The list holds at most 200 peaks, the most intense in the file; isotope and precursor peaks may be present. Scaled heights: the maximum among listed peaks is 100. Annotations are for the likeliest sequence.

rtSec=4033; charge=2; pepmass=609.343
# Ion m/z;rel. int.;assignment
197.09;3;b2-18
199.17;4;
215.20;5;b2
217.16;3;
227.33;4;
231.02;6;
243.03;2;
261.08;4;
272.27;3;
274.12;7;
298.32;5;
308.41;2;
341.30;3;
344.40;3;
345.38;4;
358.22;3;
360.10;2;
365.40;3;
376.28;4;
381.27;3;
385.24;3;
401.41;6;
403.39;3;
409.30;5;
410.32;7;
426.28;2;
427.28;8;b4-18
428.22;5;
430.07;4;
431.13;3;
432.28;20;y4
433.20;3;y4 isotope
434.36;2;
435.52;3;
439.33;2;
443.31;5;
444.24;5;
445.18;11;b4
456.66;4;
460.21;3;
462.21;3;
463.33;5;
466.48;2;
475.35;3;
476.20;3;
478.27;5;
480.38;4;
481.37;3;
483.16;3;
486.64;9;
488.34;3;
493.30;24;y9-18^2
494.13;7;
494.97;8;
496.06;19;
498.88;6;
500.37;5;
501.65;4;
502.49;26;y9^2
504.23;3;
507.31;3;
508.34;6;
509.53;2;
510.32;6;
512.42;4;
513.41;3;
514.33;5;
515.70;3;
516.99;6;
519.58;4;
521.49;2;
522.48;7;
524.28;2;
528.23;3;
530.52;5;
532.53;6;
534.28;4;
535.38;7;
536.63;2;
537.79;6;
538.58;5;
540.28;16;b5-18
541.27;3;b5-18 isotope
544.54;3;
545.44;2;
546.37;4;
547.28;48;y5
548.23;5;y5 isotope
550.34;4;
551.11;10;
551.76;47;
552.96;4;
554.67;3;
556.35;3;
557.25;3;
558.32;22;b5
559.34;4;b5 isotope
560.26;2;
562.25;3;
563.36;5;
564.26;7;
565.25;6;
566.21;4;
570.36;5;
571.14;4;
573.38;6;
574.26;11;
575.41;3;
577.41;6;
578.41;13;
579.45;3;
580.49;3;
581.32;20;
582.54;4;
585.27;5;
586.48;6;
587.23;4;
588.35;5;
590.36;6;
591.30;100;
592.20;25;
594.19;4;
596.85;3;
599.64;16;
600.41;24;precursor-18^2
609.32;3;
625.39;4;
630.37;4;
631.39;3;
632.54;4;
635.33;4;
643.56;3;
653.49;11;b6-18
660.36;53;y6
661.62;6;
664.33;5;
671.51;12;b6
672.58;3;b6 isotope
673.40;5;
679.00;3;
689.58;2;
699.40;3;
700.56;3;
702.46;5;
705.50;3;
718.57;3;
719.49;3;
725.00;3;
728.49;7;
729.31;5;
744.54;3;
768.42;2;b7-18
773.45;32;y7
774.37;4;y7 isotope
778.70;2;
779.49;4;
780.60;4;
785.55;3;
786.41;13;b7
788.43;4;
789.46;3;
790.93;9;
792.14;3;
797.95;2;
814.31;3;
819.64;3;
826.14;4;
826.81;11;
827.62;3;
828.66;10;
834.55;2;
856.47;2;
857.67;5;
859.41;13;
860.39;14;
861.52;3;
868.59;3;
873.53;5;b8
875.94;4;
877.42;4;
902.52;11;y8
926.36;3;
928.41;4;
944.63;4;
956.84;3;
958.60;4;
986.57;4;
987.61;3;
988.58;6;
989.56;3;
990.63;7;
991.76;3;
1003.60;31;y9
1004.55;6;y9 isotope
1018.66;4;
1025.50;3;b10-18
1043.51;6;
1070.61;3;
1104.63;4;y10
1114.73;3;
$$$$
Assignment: LTTELLDSAVR
Estimated confidence: 99%
Alternative assignments: n/a
Modifications: none
Formula: C52H92N14O19
Calculated mass: 1216.6663 Da
Share of listed intensity explained: 30%
Protein: ATPase (MXAN_3976, Q1D5B7)
Position in protein: 533-543
Measured neutral mass: 1216.671 Da
Order not fixed by the main ion series: A9-R11

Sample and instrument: Sample species: Myxococcus xanthus DK 1622. Experimental condition: strain: DK1622; material: colony cells from interaction zone; medium: CTT agar (1.5%); pairing: wild type with wild type (non-boundary); genotype: wild type. Digestion enzyme: trypsin. Fragmentation by CID; spectra measured on LTQ Orbitrap Velos. Fragment m/z values are accurate only to about 0.5.